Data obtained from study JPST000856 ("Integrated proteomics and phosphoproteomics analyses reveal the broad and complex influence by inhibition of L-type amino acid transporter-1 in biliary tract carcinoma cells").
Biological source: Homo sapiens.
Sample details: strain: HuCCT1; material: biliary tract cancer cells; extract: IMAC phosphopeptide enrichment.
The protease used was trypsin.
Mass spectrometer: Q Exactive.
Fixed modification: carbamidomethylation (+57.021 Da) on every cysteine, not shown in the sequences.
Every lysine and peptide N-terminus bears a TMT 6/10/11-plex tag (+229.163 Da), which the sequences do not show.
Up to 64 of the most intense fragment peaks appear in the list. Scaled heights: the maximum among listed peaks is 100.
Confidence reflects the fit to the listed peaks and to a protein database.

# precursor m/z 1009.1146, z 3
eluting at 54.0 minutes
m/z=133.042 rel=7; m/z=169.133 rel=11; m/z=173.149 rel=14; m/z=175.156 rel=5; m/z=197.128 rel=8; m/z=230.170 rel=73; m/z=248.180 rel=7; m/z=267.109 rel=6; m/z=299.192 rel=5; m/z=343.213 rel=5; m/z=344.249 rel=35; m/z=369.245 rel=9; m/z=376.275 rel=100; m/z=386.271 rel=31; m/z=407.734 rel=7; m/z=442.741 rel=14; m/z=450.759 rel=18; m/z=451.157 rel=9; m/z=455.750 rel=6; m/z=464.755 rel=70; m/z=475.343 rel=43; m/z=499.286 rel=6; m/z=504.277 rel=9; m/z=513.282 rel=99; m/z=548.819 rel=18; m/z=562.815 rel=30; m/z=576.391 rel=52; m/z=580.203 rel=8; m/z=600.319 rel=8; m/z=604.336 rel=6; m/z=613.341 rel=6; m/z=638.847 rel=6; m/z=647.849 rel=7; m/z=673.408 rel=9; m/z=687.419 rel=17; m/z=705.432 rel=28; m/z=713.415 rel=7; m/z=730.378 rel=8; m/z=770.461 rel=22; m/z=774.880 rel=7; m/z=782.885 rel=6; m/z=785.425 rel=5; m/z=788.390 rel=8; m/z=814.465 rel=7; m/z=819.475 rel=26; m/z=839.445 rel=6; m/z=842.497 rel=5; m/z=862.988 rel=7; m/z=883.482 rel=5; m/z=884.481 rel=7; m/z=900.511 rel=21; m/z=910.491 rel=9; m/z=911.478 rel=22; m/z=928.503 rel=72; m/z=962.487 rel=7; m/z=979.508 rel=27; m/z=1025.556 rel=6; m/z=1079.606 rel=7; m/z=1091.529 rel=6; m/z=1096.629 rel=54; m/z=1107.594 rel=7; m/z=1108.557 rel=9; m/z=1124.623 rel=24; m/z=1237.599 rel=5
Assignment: RPTETNPVTS[Phospho]NS[Phospho]DEECNETVK
Probability correct: 0.60
Runners-up: RPTETNPVT[Phospho]SNS[Phospho]DEECNETVK (prob. 0.30)
Too few site-determining ions to place the modification firmly.
Neutral mass: 3024.322 Da
Matched peaks (first sequence): 376.275 y1; 475.343 y2; 576.391 y3; 705.432 y4; 819.475 y5; 979.508 y6; 1108.557 y7; 1237.599 y8; 386.271 b1; 713.415 b4; 814.465 b5; 407.734 b5++; 928.503 b6; 464.755 b6++; 1025.556 b7; 513.282 b7++; 1124.623 b8; 562.815 b8++; 613.341 b9++; 687.419 y4-H2O; 962.487 y6-NH3; 1091.529 y7-NH3; 910.491 b6-H2O; 911.478 b6-NH3; 455.750 b6-H2O++; 504.277 b7-H2O++; 1107.594 b8-NH3; 604.336 b9-H2O++; 647.849 b10-H3PO4++; 900.511 a6; 1096.629 a8; 169.133 int. PV-CO; 197.128 int. PV; 133.042 C(cam) immonium; 230.170 intact tag